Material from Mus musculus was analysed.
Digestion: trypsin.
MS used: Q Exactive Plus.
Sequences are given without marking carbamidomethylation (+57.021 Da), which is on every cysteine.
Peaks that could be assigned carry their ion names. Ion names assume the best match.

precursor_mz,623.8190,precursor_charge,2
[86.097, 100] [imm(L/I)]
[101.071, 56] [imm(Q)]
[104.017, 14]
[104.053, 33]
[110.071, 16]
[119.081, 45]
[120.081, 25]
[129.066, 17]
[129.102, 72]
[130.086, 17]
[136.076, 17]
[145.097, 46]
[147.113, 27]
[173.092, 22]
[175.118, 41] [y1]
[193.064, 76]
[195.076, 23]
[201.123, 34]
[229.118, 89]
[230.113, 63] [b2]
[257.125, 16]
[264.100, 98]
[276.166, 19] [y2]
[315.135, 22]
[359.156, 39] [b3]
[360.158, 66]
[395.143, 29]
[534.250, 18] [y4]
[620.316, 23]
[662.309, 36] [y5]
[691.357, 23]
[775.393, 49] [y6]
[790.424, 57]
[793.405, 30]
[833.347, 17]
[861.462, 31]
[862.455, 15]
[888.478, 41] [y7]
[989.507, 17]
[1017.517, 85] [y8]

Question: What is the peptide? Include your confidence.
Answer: TQELLQEETR - firm